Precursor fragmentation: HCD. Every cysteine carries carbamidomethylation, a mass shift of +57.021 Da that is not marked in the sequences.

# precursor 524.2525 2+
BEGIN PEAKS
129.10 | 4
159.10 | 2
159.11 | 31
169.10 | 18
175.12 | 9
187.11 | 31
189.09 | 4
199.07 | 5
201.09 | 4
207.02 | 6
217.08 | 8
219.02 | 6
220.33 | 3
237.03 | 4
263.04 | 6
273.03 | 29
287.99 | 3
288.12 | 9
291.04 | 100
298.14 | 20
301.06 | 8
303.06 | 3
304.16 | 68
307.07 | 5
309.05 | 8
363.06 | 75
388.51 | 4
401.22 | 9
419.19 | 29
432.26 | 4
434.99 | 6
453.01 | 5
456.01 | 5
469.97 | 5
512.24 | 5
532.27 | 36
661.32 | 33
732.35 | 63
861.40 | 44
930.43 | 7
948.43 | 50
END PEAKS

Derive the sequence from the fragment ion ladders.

From precursor m/z 524.2525 and charge 2+, the neutral mass comes to 1046.490 Da.

From a start of water plus a proton (19.018), the y ions read from the C-terminal end:
y1 175.12: +156.10 = R
y2 304.16: +129.04 = E
y3 419.19: +115.03 = D
y4 532.27: +113.08 = L/I
y5 661.32: +129.05 = E
y6 732.35: +71.03 = A
y7 861.40: +129.05 = E
y8 948.43: +87.03 = S
Spacing between the final y ion and MH+: 99.07 = V

Calculated mass 1046.488 Da; matched peptide VSEAELDER. Note that the steps do not separate L from I.

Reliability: firm
Fragment annotation:
159.11 a2
169.10 b2-18
175.12 y1
187.11 b2
189.09 internal-SE-28
199.07 internal-SE-18
201.09 internal-EA
217.08 internal-SE
288.12 internal-SEA
298.14 b3-18
304.16 y2
419.19 y3
532.27 y4
661.32 y5
732.35 y6
861.40 y7
948.43 y8